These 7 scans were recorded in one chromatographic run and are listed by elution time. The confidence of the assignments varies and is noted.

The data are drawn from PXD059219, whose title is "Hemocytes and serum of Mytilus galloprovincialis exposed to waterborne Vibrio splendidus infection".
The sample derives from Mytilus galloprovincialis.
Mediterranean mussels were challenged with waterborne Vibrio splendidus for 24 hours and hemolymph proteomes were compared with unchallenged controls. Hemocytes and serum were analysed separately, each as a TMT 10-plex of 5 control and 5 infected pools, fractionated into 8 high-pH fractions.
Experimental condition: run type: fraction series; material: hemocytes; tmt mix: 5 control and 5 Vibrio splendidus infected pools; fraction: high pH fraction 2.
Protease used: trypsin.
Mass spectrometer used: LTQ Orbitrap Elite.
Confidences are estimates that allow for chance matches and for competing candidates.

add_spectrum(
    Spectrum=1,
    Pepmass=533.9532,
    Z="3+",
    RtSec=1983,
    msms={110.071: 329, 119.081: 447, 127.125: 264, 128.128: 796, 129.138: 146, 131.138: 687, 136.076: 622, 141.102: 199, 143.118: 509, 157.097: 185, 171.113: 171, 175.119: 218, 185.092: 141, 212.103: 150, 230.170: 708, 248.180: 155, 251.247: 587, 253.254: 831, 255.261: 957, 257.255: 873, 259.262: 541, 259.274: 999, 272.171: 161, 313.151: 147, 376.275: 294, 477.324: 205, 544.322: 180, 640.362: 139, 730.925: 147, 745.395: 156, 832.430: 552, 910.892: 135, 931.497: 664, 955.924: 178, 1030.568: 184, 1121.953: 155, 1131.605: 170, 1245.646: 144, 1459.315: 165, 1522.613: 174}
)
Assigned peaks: 175.119: y1 | 272.171: y2 | 544.322: y4 | 745.395: y6 | 832.430: y7 | 931.497: y8 | 1030.568: y9 | 1131.605: y10 | 1245.646: y11 | 171.113: b2 | 640.362: y5-H2O | 143.118: a2 | 313.151: int(PNT)
Assignment: AVSPNTVVSSNSK(cam)PR
Probability correct: 75%
Competing matches: none in contention

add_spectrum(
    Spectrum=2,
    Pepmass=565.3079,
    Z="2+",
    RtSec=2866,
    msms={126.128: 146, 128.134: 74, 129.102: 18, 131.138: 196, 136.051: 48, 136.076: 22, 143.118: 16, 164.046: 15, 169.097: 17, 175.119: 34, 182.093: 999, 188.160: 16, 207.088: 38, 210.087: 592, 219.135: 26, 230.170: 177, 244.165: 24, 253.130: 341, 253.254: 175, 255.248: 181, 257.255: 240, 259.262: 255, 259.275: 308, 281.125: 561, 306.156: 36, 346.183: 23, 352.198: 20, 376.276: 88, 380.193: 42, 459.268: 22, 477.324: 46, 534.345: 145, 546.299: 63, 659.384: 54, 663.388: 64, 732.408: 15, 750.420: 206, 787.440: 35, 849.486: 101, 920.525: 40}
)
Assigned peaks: 175.119: y1 | 346.183: y3 | 459.268: y4 | 546.299: y5 | 659.384: y6 | 787.440: y7
Assignment: VN(deam)QQLSLGNR
Probability correct: 55%
Competing matches: VNQQLSLGNR via the M+1 peak - 25%
The extra dalton could be deamidation or an isotope peak.

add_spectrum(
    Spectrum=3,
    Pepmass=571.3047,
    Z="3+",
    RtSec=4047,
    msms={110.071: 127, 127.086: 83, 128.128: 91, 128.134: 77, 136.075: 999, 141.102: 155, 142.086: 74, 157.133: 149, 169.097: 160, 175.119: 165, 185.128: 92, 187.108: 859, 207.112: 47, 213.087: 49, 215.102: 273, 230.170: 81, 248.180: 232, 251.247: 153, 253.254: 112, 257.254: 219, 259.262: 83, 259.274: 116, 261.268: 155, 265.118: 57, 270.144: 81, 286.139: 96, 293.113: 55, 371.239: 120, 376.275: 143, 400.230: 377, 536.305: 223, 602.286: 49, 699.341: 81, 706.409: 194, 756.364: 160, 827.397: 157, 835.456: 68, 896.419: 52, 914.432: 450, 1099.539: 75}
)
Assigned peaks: 175.119: y1 | 400.230: y4 | 602.286: y6 | 699.341: y7 | 756.364: y8 | 827.397: y9 | 914.432: y10 | 1099.539: y11 | 215.102: b2 | 286.139: b3 | 896.419: y10-H2O | 187.108: a2
Assignment: DVAILTK(cam)SAGPSDGPAR
Probability correct: 90%
Competing matches: none in contention
Calculated monoisotopic mass: 1710.8901 Da
Bond coverage: 10 of 16
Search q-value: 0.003
Stretches of unproven order: D1-V2, I4-T6, S12-D13, G14-A16

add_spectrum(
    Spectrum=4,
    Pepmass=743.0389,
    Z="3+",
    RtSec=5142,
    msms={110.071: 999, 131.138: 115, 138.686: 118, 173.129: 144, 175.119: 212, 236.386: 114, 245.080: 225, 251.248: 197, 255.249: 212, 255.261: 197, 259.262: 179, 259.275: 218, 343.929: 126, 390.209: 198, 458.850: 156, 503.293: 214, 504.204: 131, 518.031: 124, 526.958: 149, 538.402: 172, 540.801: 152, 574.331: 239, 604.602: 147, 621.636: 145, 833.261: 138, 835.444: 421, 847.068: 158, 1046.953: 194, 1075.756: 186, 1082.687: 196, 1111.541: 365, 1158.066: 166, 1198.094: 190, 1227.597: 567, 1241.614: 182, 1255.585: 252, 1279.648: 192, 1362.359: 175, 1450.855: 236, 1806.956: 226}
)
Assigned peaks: 175.119: y1 | 390.209: y3 | 503.293: y4 | 574.331: y5 | 835.444: y7 | 245.080: b2 | 1111.541: b10 | 1255.585: b12 | 1227.597: a12 | 110.071: immonium H
Assignment: DELRPQLGSDGSHNFALTNR
Probability correct: 90%
Competing matches: none in contention
Calculated monoisotopic mass: 2226.0778 Da
Bond coverage: 8 of 19
Stretches of unproven order: D1-E2, L3-D10, G11-S12, N14-F15, T18-N19

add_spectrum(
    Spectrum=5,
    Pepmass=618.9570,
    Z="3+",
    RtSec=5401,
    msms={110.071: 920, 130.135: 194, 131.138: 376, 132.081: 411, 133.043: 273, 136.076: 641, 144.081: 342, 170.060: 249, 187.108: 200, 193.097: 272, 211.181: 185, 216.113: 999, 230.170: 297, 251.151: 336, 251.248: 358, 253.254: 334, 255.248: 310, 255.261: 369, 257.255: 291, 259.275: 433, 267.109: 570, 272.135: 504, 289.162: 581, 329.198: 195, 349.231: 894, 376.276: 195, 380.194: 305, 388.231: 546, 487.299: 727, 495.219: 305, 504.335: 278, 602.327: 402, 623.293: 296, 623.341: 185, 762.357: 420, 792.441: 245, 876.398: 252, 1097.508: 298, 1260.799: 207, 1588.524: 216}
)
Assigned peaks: 289.162: y2 | 388.231: y3 | 487.299: y4 | 602.327: y5 | 762.357: y6 | 876.398: y7 | 623.293: b4 | 272.135: y2-NH3 | 110.071: immonium H | 133.043: immonium C(cam)
Assignment: WLH(cam)EIDQNC(cam)DVVNR
Probability correct: 45%
Competing matches: WLHE(cam)IDQNC(cam)DVVNR - 15%; (cam)-WLHEIDQNC(cam)DVVNR - 10%
The doubt is over which residue is modified.

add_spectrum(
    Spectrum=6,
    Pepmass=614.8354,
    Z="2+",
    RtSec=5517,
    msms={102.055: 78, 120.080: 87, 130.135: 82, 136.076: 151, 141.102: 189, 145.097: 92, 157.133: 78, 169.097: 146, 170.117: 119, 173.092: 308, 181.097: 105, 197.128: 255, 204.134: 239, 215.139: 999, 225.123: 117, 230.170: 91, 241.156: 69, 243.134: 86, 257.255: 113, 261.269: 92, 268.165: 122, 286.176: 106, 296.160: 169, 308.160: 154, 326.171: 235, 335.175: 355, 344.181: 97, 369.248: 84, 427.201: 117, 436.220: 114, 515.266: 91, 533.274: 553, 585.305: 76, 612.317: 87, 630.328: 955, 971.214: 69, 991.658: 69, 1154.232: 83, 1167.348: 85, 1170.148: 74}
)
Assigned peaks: 204.134: y1 | 335.175: y2 | 436.220: y3 | 533.274: y4 | 630.328: y5 | 243.134: b2 | 344.181: b3 | 515.266: y4-H2O | 612.317: y5-H2O | 225.123: b2-H2O | 326.171: b3-H2O | 102.055: a1 | 215.139: a2 | 141.102: int(AP-CO) | 145.097: int(TA-CO) | 169.097: int(AP) | 173.092: int(TA) | 268.165: int(ITA-H2O) | 286.176: int(ITA) | 296.160: int(PPT) | 427.201: int(PPTM)
Assignment: EITALAPPTMK(cam)
Probability correct: 65%
Competing matches: EITALAPPTM(cam)K - 10%
The doubt is over which residue is modified.

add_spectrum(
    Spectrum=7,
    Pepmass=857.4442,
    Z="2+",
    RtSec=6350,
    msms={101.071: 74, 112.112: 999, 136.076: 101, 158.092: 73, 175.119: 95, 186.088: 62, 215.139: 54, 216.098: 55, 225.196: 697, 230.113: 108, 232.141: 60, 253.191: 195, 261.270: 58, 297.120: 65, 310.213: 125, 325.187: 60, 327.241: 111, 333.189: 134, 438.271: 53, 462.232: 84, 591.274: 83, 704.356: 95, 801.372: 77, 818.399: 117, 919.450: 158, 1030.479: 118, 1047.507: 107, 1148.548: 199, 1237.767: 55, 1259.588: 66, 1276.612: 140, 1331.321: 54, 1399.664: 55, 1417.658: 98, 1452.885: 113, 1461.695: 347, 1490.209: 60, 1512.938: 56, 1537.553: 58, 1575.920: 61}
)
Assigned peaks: 175.119: y1 | 232.141: y2 | 333.189: y3 | 462.232: y4 | 591.274: y5 | 704.356: y6 | 818.399: y7 | 919.450: y8 | 1047.507: y9 | 1148.548: y10 | 1276.612: y11 | 1461.695: y13 | 253.191: b2 | 310.213: b3 | 438.271: b4 | 158.092: y1-NH3 | 801.372: y7-NH3 | 1030.479: y9-NH3 | 1259.588: y11-NH3 | 112.112: a1 | 225.196: a2 | 186.088: int(GQ) | 216.098: int(TN) | 230.113: int(QT) | 101.071: immonium Q
Assignment: (+26)-ILGQQTQTNLEETGR
Probability correct: 85%
Competing matches: none in contention
Calculated monoisotopic mass: 1712.8693 Da
Bond coverage: 13 of 14
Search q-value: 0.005
Stretches of unproven order: I1-L2